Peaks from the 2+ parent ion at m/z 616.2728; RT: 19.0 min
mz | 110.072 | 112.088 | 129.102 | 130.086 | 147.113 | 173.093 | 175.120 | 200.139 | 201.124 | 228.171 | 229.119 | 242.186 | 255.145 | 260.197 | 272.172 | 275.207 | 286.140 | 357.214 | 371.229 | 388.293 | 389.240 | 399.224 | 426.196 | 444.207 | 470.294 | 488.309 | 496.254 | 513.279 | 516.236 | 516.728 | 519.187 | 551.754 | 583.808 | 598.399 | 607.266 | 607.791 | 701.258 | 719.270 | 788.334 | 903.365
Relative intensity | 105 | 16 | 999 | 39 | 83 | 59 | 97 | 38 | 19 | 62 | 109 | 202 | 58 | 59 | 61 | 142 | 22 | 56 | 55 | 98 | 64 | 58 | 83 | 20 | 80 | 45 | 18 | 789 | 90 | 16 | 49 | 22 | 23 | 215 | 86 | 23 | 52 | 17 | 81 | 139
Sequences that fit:
1. EAKDC(+57.02)DPGSPR, probability 99%
Modified residues: carbamidomethylation on C5
Molecular formula: C48H78N16O20S
Error: +0.9 ppm
Cleavages seen: 7 of 10
Source protein: Vigilin (HDLBP, Q00341)
Protein positions: 936-946
Neutral mass: 1230.531 Da
Matched peaks: 175.120 = y(1) +R, 272.172 = y(2) +P, 513.279 = y(5) +PGS, 788.334 = y(7) +C(+57.02)D, 903.365 = y(8) +D, 516.236 = y(9)^2+ +K, 551.754 = y(10)^2+ +A, 444.207 = b(4), 719.270 = b(6) +C(+57.02)D, 255.145 = y(2)-NH3, 496.254 = y(5)-NH3, 426.196 = b(4)-H2O, 701.258 = b(6)-H2O, 173.093 = a(2), 607.266 = p-H2O^2+, 519.187 = internal-KDC(+57.02)D, 112.088 = R-NH3 immonium

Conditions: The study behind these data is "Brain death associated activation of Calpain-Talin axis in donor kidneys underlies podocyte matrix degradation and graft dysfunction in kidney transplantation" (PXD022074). Sample origin: Homo sapiens. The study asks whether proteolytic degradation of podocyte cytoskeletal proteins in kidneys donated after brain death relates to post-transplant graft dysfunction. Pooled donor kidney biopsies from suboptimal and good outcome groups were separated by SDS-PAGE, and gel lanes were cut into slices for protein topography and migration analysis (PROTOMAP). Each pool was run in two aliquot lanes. Sample conditions: run type: fraction series; material: kidney cortex biopsy, pooled; fraction: gel slice 06. Proteolysis: trypsin. Note that the instrument was Q Exactive HF.